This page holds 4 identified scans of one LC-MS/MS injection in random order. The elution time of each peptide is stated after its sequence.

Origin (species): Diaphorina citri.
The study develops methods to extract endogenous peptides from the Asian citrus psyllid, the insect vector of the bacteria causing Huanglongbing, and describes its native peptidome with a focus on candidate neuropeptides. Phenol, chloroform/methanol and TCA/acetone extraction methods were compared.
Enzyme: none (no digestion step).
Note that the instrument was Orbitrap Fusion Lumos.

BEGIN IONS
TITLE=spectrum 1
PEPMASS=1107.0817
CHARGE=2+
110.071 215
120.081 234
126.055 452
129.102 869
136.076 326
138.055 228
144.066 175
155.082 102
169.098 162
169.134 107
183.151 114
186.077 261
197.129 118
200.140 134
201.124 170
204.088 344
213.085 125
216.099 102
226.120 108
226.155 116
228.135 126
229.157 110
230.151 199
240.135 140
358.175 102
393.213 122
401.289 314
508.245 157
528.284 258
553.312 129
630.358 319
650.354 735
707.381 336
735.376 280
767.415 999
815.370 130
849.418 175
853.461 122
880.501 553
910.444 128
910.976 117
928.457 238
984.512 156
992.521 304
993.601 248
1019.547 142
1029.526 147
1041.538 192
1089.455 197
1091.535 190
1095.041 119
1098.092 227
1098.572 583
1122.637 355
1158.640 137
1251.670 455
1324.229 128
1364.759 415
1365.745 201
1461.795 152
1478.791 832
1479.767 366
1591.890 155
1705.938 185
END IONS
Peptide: TKYDNINLEEIIHNDRLL, probability 99%
Labelled peaks: 767.415 -> y6 | 1478.791 -> y12 | 1098.572 -> precursor-NH3²⁺ | 880.501 -> y7 | 1251.670 -> y10 | 1364.759 -> y11 | 1122.637 -> y9 | 136.076 -> imm. Y | 630.358 -> y5 | 401.289 -> y3 | 992.521 -> y16²⁺ | 735.376 -> b6 | 993.601 -> y8 | 1098.092 -> precursor-H2O²⁺ | 110.071 -> imm. H | 230.151 -> b2 | 1041.538 -> b17²⁺ | 1091.535 -> b9 | 1705.938 -> y14 | 849.418 -> b7 | 508.245 -> b4 | 1591.890 -> y13 | 1461.795 -> y12-NH3 | 200.140 -> NI-CO internal | 553.312 -> y9-NH3²⁺ | 228.135 -> NI internal | 393.213 -> b3 | 853.461 -> y14²⁺ | 910.976 -> y15²⁺
RT (min): 45.6

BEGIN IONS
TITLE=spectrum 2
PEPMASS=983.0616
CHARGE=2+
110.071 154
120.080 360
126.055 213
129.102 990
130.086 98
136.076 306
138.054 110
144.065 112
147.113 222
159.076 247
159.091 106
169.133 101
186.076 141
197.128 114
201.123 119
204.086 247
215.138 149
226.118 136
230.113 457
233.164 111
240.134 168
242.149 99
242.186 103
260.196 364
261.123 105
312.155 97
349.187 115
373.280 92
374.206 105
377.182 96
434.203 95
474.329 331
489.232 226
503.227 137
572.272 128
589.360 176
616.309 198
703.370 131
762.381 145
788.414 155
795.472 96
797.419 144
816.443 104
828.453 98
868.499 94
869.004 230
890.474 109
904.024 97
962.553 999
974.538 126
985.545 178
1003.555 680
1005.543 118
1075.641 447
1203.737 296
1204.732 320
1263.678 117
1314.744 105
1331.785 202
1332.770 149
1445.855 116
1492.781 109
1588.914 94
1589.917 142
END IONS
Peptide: SAAFGSLQKLPYIDTLLK, probability 99%
Labelled peaks: 962.553 -> y8 | 129.102 -> y1-H2O | 1003.555 -> b10 | 230.113 -> b3 | 1075.641 -> y9 | 260.196 -> y2 | 120.080 -> imm. F | 474.329 -> y4 | 1204.732 -> y10 isotope | 136.076 -> imm. Y | 1203.737 -> y10 | 159.076 -> b2 | 489.232 -> PYID internal | 147.113 -> y1 | 1331.785 -> y11 | 616.309 -> b7-H2O | 985.545 -> b10-H2O | 589.360 -> y5 | 788.414 -> b15-NH3²⁺ | 215.138 -> TL internal | 762.381 -> b8 | 1589.917 -> y14 isotope | 503.227 -> b6-H2O | 703.370 -> PYIDTL internal | 974.538 -> precursor-NH3²⁺ | 201.123 -> SL internal | 1263.678 -> b12 | 349.187 -> a4 | 197.128 -> TL-H2O internal | 890.474 -> b9 | 374.206 -> LPY internal | 1314.744 -> y11-NH3 | 261.123 -> PY internal | 242.186 -> y2-H2O | 242.149 -> LQ internal | 130.086 -> y1-NH3 | 904.024 -> y16²⁺ | 377.182 -> b4 | 434.203 -> b5 | 1588.914 -> y14 | 868.499 -> y15²⁺ | 373.280 -> y3
RT (min): 48.2

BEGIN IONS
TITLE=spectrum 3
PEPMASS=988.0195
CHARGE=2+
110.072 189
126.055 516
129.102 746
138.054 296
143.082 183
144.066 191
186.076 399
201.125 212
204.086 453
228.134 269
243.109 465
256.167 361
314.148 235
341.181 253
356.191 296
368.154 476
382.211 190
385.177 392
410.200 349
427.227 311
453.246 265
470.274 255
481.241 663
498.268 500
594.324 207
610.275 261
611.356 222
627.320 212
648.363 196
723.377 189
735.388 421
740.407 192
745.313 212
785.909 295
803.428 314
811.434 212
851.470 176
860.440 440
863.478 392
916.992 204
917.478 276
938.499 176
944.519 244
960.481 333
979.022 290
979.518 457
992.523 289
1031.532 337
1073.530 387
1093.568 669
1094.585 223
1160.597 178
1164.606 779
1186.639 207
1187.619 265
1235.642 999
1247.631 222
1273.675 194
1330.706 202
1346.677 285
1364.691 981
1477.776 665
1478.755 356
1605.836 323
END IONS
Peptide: AAINGALEAATEKSKDLSSV, probability 99%
Labelled peaks: 1235.642 -> y12 | 1364.691 -> y13 | 1164.606 -> y11 | 1093.568 -> y10 | 1477.776 -> y14 | 481.241 -> b6-NH3 | 498.268 -> b6 | 243.109 -> NGA internal | 979.518 -> precursor-NH3²⁺ | 860.440 -> y17²⁺ | 735.388 -> y7 | 863.478 -> y8 | 256.167 -> b3 | 410.200 -> b5-NH3 | 1605.836 -> y16 | 803.428 -> y16²⁺ | 427.227 -> b5 | 356.191 -> AING internal | 785.909 -> b16²⁺ | 979.022 -> precursor-H2O²⁺ | 992.523 -> y9 | 1346.677 -> y13-H2O | 228.134 -> IN internal | 470.274 -> a6 | 611.356 -> b7 | 201.125 -> LS internal | 811.434 -> b9 | 594.324 -> b7-NH3 | 916.992 -> y18²⁺ | 648.363 -> y6 | 740.407 -> b8 | 723.377 -> b8-NH3 | 143.082 -> b2
RT (min): 35.7

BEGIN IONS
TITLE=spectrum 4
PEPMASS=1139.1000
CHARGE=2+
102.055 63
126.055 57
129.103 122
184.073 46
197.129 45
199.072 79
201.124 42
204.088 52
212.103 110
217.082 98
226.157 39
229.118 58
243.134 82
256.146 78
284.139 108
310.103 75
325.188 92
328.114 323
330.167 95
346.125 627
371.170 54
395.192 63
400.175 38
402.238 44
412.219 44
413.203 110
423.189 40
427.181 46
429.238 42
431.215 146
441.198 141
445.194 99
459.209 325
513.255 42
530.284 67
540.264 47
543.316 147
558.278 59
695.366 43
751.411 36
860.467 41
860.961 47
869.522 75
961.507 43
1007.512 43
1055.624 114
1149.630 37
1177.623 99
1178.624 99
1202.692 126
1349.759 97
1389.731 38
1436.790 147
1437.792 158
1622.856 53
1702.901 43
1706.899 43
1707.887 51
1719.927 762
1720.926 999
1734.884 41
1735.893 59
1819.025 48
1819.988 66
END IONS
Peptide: ESEIVPWSFFSVRGLPNLSL, probability 99%
Labelled peaks: 1720.926 -> y15 isotope | 1719.927 -> y15 | 346.125 -> b3 | 459.209 -> b4 | 328.114 -> b3-H2O | 1437.792 -> y13 isotope | 1436.790 -> y13 | 543.316 -> y5 | 431.215 -> a4 | 441.198 -> b4-H2O | 1202.692 -> y11 | 1055.624 -> y10 | 212.103 -> PN internal | 284.139 -> PW internal | 217.082 -> b2 | 1349.759 -> y12 | 330.167 -> SEI internal | 325.188 -> LPN internal | 243.134 -> EI internal | 199.072 -> b2-H2O | 256.146 -> PW-CO internal | 869.522 -> y8 | 530.284 -> a5 | 102.055 -> a1 | 1735.893 -> b15 isotope | 558.278 -> b5 | 371.170 -> PWS internal | 1707.887 -> a15 isotope | 540.264 -> b5-H2O | 860.961 -> y15²⁺ isotope | 197.129 -> VP internal | 412.219 -> PNLS internal | 1702.901 -> y15-NH3 | 1706.899 -> a15 | 201.124 -> y2-H2O | 429.238 -> y4-NH3 | 1734.884 -> b15 | 860.467 -> y15²⁺
RT (min): 59.8